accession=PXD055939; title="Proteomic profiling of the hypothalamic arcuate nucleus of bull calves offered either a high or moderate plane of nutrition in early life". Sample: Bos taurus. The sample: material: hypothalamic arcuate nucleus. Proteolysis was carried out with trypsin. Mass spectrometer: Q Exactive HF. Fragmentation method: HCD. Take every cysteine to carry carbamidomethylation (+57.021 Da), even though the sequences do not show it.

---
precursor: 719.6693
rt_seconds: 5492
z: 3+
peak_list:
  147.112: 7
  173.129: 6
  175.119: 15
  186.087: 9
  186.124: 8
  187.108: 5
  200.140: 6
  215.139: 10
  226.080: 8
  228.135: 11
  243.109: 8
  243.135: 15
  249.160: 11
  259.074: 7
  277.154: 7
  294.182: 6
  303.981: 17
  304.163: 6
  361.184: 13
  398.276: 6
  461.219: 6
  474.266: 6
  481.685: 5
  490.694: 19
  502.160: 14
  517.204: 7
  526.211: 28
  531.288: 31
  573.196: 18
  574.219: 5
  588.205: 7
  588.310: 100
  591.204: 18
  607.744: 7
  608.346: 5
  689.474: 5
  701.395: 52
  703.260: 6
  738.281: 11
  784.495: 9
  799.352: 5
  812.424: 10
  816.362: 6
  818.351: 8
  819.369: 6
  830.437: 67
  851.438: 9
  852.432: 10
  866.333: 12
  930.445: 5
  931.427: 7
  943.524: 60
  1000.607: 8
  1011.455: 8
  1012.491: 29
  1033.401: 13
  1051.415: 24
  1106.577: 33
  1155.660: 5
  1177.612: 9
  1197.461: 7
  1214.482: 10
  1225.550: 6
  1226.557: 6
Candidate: EM(+15.99)QDAFQNAYLELGGLGER 99%
Bonds covered: 14 of 18; Source protein: Sodium/potassium-transporting ATPase subunit alpha-2 (ATP1A2, A2VDL6); Protein positions: 530-548; Species: Bos taurus; Precursor neutral mass: 2155.986 Da; Stretches of unproven order: E1-A5
Assignments: 175.119 = y1, 186.087 = int. NA, 215.139 = int. LE-28, 228.135 = int. LGG, 243.109 = int. QN, 243.135 = int. LE, 249.160 = int. YL-28, 259.074 = b2-18, 277.154 = int. YL, 304.163 = y2, 361.184 = y3, 474.266 = y4, 502.160 = b4-18, 531.288 = y5, 573.196 = b5-18, 588.310 = y6, 591.204 = b5, 701.395 = y7, 738.281 = b6, 812.424 = y8-18, 830.437 = y8, 866.333 = b7, 943.524 = y9, 1033.401 = b9-18, 1051.415 = b9, 1106.577 = y10, 1177.612 = y11, 1197.461 = b10-17, 1214.482 = b10